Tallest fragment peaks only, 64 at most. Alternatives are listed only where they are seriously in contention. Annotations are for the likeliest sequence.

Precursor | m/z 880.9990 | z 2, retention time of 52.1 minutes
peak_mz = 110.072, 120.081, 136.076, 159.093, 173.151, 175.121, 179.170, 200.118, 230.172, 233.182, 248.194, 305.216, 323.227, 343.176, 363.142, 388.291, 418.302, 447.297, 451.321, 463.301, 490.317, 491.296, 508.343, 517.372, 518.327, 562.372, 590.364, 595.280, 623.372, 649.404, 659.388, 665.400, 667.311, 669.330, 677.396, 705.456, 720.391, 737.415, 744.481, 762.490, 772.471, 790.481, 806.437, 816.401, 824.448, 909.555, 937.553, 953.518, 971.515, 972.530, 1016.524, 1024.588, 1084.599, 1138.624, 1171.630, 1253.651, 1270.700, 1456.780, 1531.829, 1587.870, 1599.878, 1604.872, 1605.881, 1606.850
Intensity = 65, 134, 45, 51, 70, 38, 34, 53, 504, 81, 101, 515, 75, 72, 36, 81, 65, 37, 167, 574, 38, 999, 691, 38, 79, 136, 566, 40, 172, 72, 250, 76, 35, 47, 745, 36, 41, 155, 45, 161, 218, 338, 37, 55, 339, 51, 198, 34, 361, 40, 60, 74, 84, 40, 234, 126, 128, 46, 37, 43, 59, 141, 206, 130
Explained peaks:
491.296 → b1
677.396 → b3
508.343 → y2
463.301 → a1
590.364 → b2
305.216 → cleaved tag
971.515 → y6
824.448 → y5
790.481 → b4
659.388 → b3-H2O
1171.630 → y8
772.471 → b4-H2O
937.553 → b5
623.372 → y3
451.321 → y1
762.490 → a4
737.415 → y4
562.372 → a2
120.081 → imm(F)
1270.700 → y9
1253.651 → b8
1084.599 → y7
1024.588 → b6
649.404 → a3
159.093 → imm(W)
909.555 → a5
720.391 → y4-NH3
1138.624 → b7
806.437 → y5-H2O
Putative IDs: {"[+304.2071]-WVSIFSNDGK[+304.2071]": "almost certain"}
Chemical formula: C69[13C]14H127N15[15N]4O22
Theoretical neutral mass: 1759.9754 Da
Precursor mass error: +4.6 ppm
Intensity explained: 74%
Bond coverage: 9 of 9
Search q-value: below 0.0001
Source protein: Tripartite motif-containing protein 2 (Trim2, Q9ESN6)
Organism: Mus musculus
Precursor neutral mass: 1759.983 Da
Order not shown by the fragments: none

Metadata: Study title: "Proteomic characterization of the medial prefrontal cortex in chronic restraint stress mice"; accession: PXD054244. Species of origin: Mus musculus. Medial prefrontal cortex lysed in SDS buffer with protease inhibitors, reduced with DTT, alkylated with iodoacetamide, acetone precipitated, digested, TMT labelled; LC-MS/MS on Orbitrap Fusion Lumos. The sample: material: medial prefrontal cortex. The protease here was trypsin. Data acquired on Orbitrap Fusion Lumos.